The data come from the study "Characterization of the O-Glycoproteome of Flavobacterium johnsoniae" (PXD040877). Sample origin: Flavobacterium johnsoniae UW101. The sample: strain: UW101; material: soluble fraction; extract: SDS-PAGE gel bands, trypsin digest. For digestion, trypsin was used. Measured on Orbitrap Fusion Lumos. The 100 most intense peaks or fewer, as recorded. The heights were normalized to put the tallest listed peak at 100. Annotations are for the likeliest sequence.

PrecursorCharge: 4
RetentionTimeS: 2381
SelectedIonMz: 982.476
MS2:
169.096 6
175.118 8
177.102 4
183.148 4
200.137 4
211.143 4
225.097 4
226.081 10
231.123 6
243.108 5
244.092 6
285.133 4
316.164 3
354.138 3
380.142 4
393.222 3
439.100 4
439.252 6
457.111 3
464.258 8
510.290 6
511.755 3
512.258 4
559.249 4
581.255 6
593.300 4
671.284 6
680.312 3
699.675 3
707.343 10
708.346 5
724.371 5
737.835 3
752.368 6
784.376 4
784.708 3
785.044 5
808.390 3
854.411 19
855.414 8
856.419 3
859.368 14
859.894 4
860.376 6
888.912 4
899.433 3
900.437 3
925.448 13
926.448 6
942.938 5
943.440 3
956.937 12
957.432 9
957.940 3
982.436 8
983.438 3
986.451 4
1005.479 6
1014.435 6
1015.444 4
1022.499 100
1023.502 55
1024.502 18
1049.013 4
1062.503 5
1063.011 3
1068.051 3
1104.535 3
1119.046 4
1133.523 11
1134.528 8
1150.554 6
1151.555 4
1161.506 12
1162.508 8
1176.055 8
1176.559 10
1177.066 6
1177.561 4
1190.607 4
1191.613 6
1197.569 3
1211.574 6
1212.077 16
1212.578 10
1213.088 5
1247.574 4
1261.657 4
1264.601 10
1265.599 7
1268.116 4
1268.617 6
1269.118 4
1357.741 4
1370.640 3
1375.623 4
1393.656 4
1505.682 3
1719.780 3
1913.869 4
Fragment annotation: 175.118: y1, 393.222: y3, 464.258: y4, 593.300: y5, 707.343: y6, 854.411: y7, 925.448: y8, 1022.499: y9, 511.755: y9^2, 1150.554: y10, 1264.601: y11, 1014.435: b8, 1161.506: b9, 581.255: b9^2, 859.894: b14^2, 956.937: b16^2, 1176.055: b20^2, 784.376: b20^3, 1211.574: b21^2, 1268.116: b22^2, 1133.523: y10-NH3, 1247.574: y11-NH3, 1375.623: y12-NH3, 859.368: b7-H2O, 177.102: a2, 169.096: int(PA), 183.148: int(PL-CO), 211.143: int(PL), 226.081: int(NE-H2O), 243.108: int(QN), 244.092: int(NE), 285.133: int(HF), 316.164: int(PAF), 439.252: int(PLID), 510.290: int(PLIDA), 559.249: int(PAFNE), 512.258: y9^2 isotope, 708.346: y6 isotope, 784.708: b20^3 isotope, 785.044: b20^3 2nd isotope, 855.414: y7 isotope, 856.419: y7 2nd isotope, 860.376: b7-H2O isotope, 926.448: y8 isotope, 957.432: b16^2 isotope, 957.940: b16^2 2nd isotope, 1015.444: b8 isotope, 1023.502: y9 isotope, 1024.502: y9 2nd isotope, 1134.528: y10-NH3 isotope, 1151.555: y10 isotope, 1162.508: b9 isotope, 1176.559: b20^2 isotope, 1177.066: b20^2 2nd isotope, 1177.561: b20^2 3rd isotope, 1212.077: b21^2 isotope, 1212.578: b21^2 2nd isotope, 1213.088: b21^2 3rd isotope, 1265.599: y11 isotope, 1268.617: b22^2 isotope, 1269.118: b22^2 2nd isotope
Peptide matches: {"GFYEDKHHFPVDFVGHPLIDAIQNQPAFNEAAFR": "99%"}
Chemical formula: C183H256N48O50 | Calculated monoisotopic mass: 3925.8965 Da | Cleavages seen: 17 of 33 | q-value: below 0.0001 | Source protein: Lipid-A-disaccharide synthase (Fjoh_1427, A5FK15) | Position in protein: 146-179 | Protein's organism: Flavobacterium johnsoniae | Measured neutral mass: 3925.875 Da | Residues whose order the peaks leave open: G1-H8, P10-V14, G15-H16, P17-D20, A32-F33